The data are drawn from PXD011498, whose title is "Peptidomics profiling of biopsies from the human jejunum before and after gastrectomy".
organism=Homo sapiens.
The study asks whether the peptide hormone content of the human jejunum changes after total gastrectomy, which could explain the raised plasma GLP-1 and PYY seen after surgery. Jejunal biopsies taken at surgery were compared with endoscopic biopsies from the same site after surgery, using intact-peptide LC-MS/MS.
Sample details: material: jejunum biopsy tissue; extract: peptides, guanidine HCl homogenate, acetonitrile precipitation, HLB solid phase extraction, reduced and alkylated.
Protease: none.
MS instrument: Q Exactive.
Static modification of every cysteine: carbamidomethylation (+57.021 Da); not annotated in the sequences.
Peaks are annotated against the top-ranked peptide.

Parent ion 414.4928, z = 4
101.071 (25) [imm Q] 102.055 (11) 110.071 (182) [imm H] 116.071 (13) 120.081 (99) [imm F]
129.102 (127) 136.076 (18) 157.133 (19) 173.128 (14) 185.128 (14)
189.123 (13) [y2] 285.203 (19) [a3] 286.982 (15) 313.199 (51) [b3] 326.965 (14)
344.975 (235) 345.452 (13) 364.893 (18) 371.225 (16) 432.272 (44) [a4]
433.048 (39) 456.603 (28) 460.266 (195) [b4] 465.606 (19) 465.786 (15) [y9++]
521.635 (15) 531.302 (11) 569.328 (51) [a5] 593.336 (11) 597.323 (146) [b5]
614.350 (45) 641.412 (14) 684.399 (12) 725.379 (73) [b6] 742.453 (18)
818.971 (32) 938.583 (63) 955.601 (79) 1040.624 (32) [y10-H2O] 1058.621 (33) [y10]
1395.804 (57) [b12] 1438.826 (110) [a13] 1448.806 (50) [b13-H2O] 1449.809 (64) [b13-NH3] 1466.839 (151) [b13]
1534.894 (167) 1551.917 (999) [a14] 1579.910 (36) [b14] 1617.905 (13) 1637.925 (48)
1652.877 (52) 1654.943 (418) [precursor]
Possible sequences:
1) RGVFHQTVSRKVALG	0.99
Chemical formula: C73H123N25O19; Explained intensity: 71%; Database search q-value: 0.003; From protein: Collagen alpha-1(VI) chain (COL6A1, P12109); Species: Homo sapiens; Observed mass: 1653.942 Da; Residues the ladder does not order: R1-V3, T7-V12